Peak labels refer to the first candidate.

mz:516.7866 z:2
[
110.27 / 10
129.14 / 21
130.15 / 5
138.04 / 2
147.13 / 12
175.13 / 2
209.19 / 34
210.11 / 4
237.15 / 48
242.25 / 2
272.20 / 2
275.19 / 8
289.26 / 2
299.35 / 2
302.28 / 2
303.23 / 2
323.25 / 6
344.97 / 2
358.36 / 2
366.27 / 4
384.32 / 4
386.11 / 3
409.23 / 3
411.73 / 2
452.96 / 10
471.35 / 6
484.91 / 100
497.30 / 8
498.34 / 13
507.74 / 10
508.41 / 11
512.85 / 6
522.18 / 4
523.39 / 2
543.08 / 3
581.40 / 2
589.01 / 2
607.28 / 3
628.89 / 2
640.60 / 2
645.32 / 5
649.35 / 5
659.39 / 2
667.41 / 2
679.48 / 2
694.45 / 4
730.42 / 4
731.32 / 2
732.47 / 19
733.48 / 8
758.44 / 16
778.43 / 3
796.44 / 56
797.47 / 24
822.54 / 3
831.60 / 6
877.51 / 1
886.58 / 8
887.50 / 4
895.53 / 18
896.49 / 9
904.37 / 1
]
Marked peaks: 147.13 = y1 | 275.19 = y2 | 649.35 = y5 | 796.44 = y6 | 895.53 = y7 | 237.15 = b2 | 384.32 = b3 | 498.34 = b4 | 645.32 = b5 | 758.44 = b6 | 886.58 = b7 | 129.14 = y1-H2O | 778.43 = y6-H2O | 366.27 = b3-H2O | 209.19 = a2 | 730.42 = a6 | 507.74 = parent-H2O++ | 797.47 = y6 isotope | 887.50 = b7 isotope | 896.49 = y7 isotope
Peptide candidates:
1. HVFNM[Oxidation]LKK | 99%
Monoisotopic mass: 1031.5586 Da
Precursor error: +0.0 ppm
Intensity explained: 54%
Bonds covered: 7 of 7
From protein: Amyloid-beta precursor protein (APP, P05067)
Protein positions: 489-496
Protein's organism: Homo sapiens
Order taken from the database: none

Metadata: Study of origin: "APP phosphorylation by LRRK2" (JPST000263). Species of origin: Homo sapiens. The digestion used trypsin. The data come from Orbitrap Fusion. Fragments were measured at unit resolution, so match them within 0.5 m/z.